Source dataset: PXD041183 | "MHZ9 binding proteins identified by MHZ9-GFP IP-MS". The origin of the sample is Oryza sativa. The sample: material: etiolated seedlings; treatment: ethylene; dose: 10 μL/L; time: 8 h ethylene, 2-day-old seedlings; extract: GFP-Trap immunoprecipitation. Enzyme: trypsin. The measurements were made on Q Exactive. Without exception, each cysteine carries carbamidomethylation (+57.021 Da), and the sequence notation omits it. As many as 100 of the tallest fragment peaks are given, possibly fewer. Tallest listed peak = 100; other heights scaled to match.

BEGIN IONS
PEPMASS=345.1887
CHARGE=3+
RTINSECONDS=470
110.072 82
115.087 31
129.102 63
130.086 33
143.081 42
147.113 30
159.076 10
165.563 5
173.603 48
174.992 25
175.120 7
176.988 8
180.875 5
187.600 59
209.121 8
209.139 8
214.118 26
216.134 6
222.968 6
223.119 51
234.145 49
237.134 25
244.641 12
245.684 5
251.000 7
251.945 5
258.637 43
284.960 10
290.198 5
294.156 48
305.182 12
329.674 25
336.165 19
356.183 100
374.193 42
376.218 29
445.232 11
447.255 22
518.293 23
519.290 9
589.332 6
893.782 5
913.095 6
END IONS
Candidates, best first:
#1 HVHAAAAAASK (very strong)
Mods: none; Chemical formula: C44H72N16O13; Error: -2.1 ppm; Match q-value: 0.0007; Protein: SKP1-like protein 1 (SKP1, Q6PL11); Position in protein: 66-76; Order not shown by the fragments: H1-V2
Marked peaks:
147.113: y1
234.145: y2
305.182: y3
376.218: y4
447.255: y5
518.293: y6
589.332: y7
237.134: b2
374.193: b3
187.600: b3++
445.232: b4
223.119: b4++
258.637: b5++
294.156: b6++
329.674: b7++
129.102: y1-H2O
130.086: y1-NH3
216.134: y2-H2O
356.183: b3-H2O
209.139: a2
115.087: internal AA-CO
143.081: internal AA
159.076: internal AS
214.118: internal AAA
110.072: immonium H